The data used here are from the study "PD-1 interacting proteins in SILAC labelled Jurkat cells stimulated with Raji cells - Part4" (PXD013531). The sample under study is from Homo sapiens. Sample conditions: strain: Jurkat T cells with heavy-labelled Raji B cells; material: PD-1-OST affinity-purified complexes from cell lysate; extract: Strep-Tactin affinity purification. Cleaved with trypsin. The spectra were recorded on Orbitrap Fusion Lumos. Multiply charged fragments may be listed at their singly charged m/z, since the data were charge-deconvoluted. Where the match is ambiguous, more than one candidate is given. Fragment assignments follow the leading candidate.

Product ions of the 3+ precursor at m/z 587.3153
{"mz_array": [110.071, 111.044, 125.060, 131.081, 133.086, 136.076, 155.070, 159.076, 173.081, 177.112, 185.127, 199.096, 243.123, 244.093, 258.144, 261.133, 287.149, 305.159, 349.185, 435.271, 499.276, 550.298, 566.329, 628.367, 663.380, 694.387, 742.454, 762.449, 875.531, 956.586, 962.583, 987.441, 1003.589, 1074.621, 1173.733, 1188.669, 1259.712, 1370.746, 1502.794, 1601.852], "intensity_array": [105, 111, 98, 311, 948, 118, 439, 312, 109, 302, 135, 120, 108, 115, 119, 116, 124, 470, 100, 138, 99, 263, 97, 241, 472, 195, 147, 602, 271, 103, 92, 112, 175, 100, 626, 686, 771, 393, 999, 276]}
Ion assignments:
mz,ion
185.13,y_1
435.27,y_3
550.30,y_4
663.38,y_5
762.45,y_6
875.53,y_7
1003.59,y_8
1074.62,y_9
566.33,y_10++
1188.67,y_11
1259.71,y_12
694.39,y_13++
1502.79,y_14
1601.85,y_15
159.08,b_2
258.14,b_3
1370.75,y_13-NH3
131.08,a_2
244.09,DQ internal
110.07,imm H
Candidates:
#1 SAVDQAGGAQIVIDHLR[Label:13C(6)15N(4)]: 0.99
PTMs: a heavy SILAC label on R17
Formula: C68[13C]6H124N20[15N]4O25
Monoisotopic mass: 1758.9252 Da
Precursor mass error: -0.6 ppm
Matched intensity: 59%
Bond coverage: 14 of 16
From protein: Rap1 GTPase-GDP dissociation stimulator 1 (RAP1GDS1, P52306)
Location: 125-141
Order taken from the database: S1-A2, H15-L16